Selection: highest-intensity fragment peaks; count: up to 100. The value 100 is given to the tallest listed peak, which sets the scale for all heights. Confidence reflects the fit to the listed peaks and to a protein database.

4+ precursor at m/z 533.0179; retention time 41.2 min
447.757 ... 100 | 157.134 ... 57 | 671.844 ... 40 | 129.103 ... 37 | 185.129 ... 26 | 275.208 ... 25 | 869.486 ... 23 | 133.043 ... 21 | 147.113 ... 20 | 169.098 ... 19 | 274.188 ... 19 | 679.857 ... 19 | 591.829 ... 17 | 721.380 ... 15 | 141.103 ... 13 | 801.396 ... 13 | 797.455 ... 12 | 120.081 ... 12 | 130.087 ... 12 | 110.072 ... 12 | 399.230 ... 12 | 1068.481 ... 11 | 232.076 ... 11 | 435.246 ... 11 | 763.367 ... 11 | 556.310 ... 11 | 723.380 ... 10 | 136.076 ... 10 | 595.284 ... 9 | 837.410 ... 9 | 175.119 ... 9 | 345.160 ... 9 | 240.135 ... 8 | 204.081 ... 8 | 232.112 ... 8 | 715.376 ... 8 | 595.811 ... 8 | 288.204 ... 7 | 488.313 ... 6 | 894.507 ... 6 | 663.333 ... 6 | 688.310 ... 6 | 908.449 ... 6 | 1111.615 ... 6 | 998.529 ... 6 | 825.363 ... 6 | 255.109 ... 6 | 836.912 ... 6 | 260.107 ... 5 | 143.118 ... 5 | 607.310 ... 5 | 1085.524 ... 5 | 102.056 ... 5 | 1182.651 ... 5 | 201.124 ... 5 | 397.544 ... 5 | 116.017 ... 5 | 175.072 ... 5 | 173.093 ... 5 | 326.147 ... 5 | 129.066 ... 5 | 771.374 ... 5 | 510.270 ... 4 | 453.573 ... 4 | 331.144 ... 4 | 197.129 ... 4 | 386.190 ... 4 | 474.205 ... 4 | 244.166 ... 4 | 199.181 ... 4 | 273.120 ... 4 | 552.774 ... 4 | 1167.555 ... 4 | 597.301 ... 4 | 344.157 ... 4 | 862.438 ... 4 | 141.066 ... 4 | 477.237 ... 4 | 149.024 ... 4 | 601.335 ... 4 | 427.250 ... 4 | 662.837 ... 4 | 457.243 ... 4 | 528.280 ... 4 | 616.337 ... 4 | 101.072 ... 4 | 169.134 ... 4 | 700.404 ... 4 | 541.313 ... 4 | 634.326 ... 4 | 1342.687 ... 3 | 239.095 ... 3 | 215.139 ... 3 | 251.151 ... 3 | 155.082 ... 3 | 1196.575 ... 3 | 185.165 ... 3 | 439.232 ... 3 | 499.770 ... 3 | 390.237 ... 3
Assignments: a2 at 157.134 | y11++ at 671.844 | y1-H2O at 129.103 | b2 at 185.129 | y2 at 275.208 | y7 at 869.486 | immonium C(cam) at 133.043 | y1 at 147.113 | y10++ at 591.829 | y12++ at 721.380 | y13++ at 801.396 | y1-NH3 at 130.087 | y7++ at 435.246 | y9++ at 556.310 | internal PRPEDK at 723.380 | internal PRPED at 595.284 | y14++ iso1 at 837.410 | internal C[+57.0215]AL at 345.160 | y11-NH3++ at 663.333 | b8 at 688.310 | y9 at 1111.615 | y8 at 998.529 | y14++ at 836.912 | immonium E at 102.056 | y10 at 1182.651 | b7-H2O at 510.270 | internal AC[+57.0215]V at 331.144 | internal C[+57.0215]ALE at 474.205 | internal AGGS at 273.120 | y11-H2O++ at 662.837 | b6 at 457.243 | b7 at 528.280 | y5 at 616.337 | y11 at 1342.687 | b6-H2O at 439.232 | y8++ at 499.770 | y3 at 390.237
Suggested sequence: AIAGGSAC[+57.0215]VC[+57.0215]ALEPRPEDKK
Probability: 99%
Elemental formula: C88H149N27O30S2; Calculated monoisotopic mass: 2128.0405 Da; Intensity explained: 47%; From protein: Kelch-like protein 36 (KLHL36, Q8N4N3); Location: 584-603; Protein's organism: Homo sapiens; Order taken from the database: A1-I2, A3-S6, P14-R15, P16-E17

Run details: The sample was obtained from Homo sapiens. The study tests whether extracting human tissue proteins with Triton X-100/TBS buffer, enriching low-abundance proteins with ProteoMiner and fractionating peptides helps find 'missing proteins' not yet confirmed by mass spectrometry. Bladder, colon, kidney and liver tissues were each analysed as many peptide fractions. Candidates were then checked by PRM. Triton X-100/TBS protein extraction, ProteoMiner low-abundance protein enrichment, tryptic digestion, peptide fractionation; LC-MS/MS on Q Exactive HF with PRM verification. Sample details: material: bladder tissue; method: LC-MS/MS, Q Exactive HF. enzyme=trypsin. Dissociation method: HCD.